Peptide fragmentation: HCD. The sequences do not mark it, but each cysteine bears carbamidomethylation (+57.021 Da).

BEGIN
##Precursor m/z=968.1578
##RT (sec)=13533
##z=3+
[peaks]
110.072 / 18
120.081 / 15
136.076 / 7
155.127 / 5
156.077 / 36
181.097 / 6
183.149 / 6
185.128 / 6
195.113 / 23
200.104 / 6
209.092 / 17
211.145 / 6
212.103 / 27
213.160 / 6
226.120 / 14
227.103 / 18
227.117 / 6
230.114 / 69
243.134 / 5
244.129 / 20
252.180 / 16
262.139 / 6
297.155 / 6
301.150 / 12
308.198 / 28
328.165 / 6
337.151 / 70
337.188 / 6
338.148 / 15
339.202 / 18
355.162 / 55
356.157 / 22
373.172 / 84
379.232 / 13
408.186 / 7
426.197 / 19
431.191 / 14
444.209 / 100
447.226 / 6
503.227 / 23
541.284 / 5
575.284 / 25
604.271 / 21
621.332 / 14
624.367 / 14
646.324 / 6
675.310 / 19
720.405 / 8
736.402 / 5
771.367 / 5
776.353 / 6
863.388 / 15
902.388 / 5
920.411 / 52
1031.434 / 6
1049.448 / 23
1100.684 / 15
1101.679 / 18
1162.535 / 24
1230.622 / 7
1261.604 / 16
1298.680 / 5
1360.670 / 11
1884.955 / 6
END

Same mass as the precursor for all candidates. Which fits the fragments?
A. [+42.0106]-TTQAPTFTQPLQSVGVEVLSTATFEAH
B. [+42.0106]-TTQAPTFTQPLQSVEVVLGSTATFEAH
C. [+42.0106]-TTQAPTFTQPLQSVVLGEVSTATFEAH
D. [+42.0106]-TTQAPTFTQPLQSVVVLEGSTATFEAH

Final answer: D, [+42.0106]-TTQAPTFTQPLQSVVVLEGSTATFEAH.

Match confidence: 0.99
Assigned peaks: Imm-H 110.072, Imm-F 120.081, y1 156.077, PL-CO internal 183.149, QA internal 200.104, PL internal 211.145, TQ-H2O internal 212.103, VL internal 213.160, QP internal 226.120, b2-H2O 227.103, y2 227.117, TQ internal 230.114, LE internal 243.134, QAP internal 297.155, TQA internal 301.150, y3-H2O 338.148, QPL internal 339.202, b3-H2O 355.162, y3 356.157, b3 373.172, b4-H2O 426.197, b4 444.209, PTFT internal 447.226, y4 503.227, PTFTQ internal 575.284, y5 604.271, PLQSVV internal 624.367, y6 675.310, b7-H2O 771.367, y7 776.353, y8 863.388, y9-H2O 902.388, y9 920.411, y10-H2O 1031.434, y10 1049.448, y11 1162.535, y12 1261.604, y13 1360.670, y18 1884.955